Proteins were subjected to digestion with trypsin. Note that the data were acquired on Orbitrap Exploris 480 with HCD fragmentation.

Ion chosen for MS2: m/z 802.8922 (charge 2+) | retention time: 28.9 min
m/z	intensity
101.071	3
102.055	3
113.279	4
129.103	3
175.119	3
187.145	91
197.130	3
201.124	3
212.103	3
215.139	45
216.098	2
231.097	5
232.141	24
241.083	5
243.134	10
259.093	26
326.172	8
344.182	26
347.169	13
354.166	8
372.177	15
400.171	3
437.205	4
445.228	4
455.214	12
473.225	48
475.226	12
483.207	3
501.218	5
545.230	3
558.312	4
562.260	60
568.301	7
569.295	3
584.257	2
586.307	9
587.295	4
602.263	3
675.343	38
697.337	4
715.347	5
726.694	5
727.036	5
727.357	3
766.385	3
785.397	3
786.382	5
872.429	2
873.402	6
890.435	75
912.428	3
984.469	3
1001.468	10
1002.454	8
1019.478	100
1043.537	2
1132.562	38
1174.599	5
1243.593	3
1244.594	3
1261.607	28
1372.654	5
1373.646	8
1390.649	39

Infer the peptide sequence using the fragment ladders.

For precursor m/z 802.8922 and charge 2+: neutral mass 1603.770 Da.

The y series is read from the C-terminus and starts from water plus a proton (19.018):
y1 175.119: +156.101 = R
y2 232.141: +57.022 = G
y3 347.169: +115.028 = D
y4 475.226: +128.057 = Q
y5 562.260: +87.034 = S
y6 675.343: +113.083 = L/I
y8 890.435: +215.092 = a gap consistent with N + T, or Q + S
y9 1019.478: +129.043 = E
y10 1132.562: +113.084 = L/I
y11 1261.607: +129.045 = E
y12 1390.649: +129.042 = E
The gap from the last y ion to the whole peptide (MH+) is 214.13, which corresponds to a gap consistent with L/I + T

b series, read from the N-terminus, starting from a proton (1.007):
b2 215.139: +214.132 = a gap consistent with L/I + T
b3 344.182: +129.043 = E
b4 473.225: +129.043 = E
b5 586.307: +113.082 = L/I
b6 715.347: +129.040 = E
b 1043.537: +328.190 = an unresolved gap
b 1373.646: +330.109 = an unresolved gap
From the last b ion to the whole peptide (MH+ - H2O): 213.12 = a gap consistent with G + R, or N + V

From these steps alone: <214.132>EELE<215.092>LSQDGR. Any L could be I.

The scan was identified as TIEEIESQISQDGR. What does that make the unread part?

214.132 Da is TI, whose residues add up to 214.132.
215.092 Da is SQ, whose residues add up to 215.091.
The whole peptide comes to 1603.769 Da, against 1603.770 measured.

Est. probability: 99%
Annotated peaks:
y_1 175.119
y_2 232.141
y_3 347.169
y_4 475.226
y_5 562.260
y_6 675.343
y_8 890.435
y_9 1019.478
y_10 1132.562
y_11 1261.607
y_12 1390.649
b_2 215.139
b_3 344.182
b_4 473.225
b_5 586.307
b_6 715.347
b_9 1043.537
b_12 1373.646
y_5-NH3 545.230
y_7-H2O 785.397
y_7-NH3 786.382
y_8-H2O 872.429
y_8-NH3 873.402
y_8-NH3++ 437.205
y_9-H2O 1001.468
y_9-NH3 1002.454
y_11-H2O 1243.593
b_2-H2O 197.130
b_3-H2O 326.172
b_4-H2O 455.214
b_5-H2O 568.301
b_6-H2O 697.337
b_8-H2O 912.428
a_2 187.145
a_4 445.228
a_5 558.312
IS internal 201.124
SQ internal 216.098
EE-CO internal 231.097
EE-H2O internal 241.083
IE internal 243.134
EE internal 259.093
IEE-H2O internal 354.166
IEE internal 372.177
EEIE internal 501.218
imm(Q) 101.071
imm(E) 102.055
y_11-H2O M+1 1244.594